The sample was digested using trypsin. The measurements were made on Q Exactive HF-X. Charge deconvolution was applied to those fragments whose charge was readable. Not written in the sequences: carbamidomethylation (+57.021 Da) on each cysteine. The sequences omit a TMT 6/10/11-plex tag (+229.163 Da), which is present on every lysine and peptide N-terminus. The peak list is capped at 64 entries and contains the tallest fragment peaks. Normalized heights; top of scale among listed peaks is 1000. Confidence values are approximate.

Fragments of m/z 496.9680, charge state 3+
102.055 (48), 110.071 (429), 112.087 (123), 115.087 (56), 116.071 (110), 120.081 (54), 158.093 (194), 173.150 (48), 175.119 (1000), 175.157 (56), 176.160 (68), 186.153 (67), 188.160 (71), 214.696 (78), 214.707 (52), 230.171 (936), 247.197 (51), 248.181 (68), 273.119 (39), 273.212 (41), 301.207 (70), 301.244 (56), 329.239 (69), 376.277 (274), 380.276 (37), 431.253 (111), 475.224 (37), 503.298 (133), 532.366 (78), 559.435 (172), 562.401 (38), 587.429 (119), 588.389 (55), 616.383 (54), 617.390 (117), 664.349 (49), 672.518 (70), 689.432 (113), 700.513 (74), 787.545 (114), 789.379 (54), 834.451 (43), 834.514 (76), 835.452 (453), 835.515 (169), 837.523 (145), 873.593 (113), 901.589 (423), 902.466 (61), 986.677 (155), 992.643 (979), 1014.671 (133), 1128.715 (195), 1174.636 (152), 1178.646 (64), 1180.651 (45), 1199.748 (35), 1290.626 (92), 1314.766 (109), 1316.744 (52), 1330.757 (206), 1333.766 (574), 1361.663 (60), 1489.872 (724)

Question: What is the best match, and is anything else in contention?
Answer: KLSNLNADR
Chance of being right: 0.99

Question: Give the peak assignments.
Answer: 112.087 -> immonium R-17 | 158.093 -> y1-17 | 175.119 -> y1 | 230.171 -> intact tag | 273.119 -> y2-17 | 475.224 -> y4 | 559.435 -> a1 | 587.429 -> b1 | 672.518 -> a2 | 700.513 -> b2 | 787.545 -> b3 | 789.379 -> y7 | 873.593 -> a4 | 901.589 -> b4 | 902.466 -> y8 | 986.677 -> a5 | 1014.671 -> b5 | 1128.715 -> b6 | 1199.748 -> b7 | 1314.766 -> b8

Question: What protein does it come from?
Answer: Leucine-rich repeat-containing protein 1 (LRRC1, Q9BTT6), residues 313 to 321.

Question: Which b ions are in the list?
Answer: b1, b2, b3, b4, b5, b6, b7 and b8.

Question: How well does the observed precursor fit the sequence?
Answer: Error in ppm: -0.3 (calculated m/z 496.9681).